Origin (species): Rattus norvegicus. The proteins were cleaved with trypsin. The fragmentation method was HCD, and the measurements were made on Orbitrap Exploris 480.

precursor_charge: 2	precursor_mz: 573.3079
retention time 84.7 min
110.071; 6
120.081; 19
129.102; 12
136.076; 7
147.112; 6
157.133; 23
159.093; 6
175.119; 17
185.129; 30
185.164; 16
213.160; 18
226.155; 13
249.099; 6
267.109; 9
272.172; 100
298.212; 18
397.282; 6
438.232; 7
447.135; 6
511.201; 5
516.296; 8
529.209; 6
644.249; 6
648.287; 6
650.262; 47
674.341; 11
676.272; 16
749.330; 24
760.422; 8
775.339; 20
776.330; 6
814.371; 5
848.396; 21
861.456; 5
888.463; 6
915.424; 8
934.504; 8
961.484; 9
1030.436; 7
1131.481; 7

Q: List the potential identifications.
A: ALIVVPC[Methylthio]AEGK (0.99)

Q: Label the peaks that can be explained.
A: 129.102 y1-H2O; 147.112 y1; 157.133 a2; 185.129 b2; 298.212 b3; 397.282 b4; 447.135 int PC[Methylthio]AE; 650.262 y6; 749.330 y7; 848.396 y8; 961.484 y9

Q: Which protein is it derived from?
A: Splicing regulatory glutamine/lysine-rich protein 1 (Srek1, A6I5E3), residues 90 to 100.

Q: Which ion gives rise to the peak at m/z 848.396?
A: Assignment for m/z 848.396: y8, i.e. the last 8 residues (VVPCAEGK), charge 1+.

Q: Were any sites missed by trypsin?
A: No.

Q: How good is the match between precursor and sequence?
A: That is an error of +2.5 ppm, since the calculated m/z is 573.3065.